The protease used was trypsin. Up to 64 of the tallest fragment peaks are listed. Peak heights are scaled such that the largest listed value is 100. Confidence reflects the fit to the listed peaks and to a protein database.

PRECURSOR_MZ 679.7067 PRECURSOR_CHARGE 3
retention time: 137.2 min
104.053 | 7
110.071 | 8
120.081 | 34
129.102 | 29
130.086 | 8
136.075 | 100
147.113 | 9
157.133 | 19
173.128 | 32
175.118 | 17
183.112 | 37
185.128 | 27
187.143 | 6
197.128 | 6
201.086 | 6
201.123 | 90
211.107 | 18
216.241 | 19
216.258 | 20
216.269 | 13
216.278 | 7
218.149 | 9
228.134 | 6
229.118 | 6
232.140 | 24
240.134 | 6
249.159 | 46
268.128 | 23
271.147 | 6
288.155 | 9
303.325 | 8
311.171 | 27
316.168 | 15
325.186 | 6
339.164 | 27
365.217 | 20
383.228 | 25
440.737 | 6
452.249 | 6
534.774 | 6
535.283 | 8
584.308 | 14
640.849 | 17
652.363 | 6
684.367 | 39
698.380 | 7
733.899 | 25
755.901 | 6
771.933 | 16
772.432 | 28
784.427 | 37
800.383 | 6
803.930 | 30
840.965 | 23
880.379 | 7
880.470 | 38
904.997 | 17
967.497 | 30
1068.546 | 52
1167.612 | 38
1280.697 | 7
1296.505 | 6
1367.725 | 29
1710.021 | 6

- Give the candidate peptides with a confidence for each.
  EVGALTVSIVTSPFKFEGR - 0.99

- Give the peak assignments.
  201.123 is a2 | 1068.546 is y9 | 684.367 is y12^2 | 880.470 is y7 | 1167.612 is y10 | 784.427 is y14^2 | 120.081 is Imm-F | 967.497 is y8 | 1367.725 is y12 | 339.164 is b4-18 | 185.128 is AL internal | 733.899 is y13^2 | 232.140 is y2 | 840.965 is y15^2 | 268.128 is b3-18 | 157.133 is AL-28 internal | 211.107 is b2-18 | 640.849 is y11^2 | 904.997 is y17^2 | 175.118 is y1 | 584.308 is y10^2 | 288.155 is TVS internal | 1280.697 is y11 | 440.737 is y7^2 | 452.249 is b5-18 | 652.363 is b7-18 | 534.774 is y9^2 | 228.134 is VGA internal | 229.118 is b2

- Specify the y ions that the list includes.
  y1, y2, y7, y8, y9, y10, y11, y12, y13, y14, y15 and y17.

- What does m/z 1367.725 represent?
  m/z 1367.725 is identified as y12, representing the last 12 residues (SIVTSPFKFEGR), charge 1+.